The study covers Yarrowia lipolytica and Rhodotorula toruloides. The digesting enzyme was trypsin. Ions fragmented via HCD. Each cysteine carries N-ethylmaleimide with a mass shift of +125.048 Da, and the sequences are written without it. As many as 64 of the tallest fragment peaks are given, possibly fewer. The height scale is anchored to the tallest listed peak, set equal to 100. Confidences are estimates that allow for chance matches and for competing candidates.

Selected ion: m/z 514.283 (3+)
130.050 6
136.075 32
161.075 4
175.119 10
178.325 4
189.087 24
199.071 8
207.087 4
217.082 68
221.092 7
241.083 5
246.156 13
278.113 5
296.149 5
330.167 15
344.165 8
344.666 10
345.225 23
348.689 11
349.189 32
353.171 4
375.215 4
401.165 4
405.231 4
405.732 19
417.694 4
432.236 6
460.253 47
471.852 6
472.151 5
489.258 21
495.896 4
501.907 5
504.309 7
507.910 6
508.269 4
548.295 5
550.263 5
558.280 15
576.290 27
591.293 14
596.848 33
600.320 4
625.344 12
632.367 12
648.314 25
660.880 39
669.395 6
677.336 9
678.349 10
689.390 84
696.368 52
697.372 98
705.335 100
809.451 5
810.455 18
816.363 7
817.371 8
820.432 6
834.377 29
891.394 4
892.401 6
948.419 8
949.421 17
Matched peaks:
imm. Y 136.075
b2 221.092
b3 278.113
y9²⁺ 504.309
y11²⁺ 596.848
y12²⁺ 632.367
y13²⁺ 660.880
y14²⁺ 689.390
Peptide candidates:
* YGGAGQGRPVTPPRK [good]
Mods: none; Theoretical neutral mass: 1539.8270 Da; Explained intensity: 20%; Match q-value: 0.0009; Order not shown by the fragments: G5-Q6, G7-K15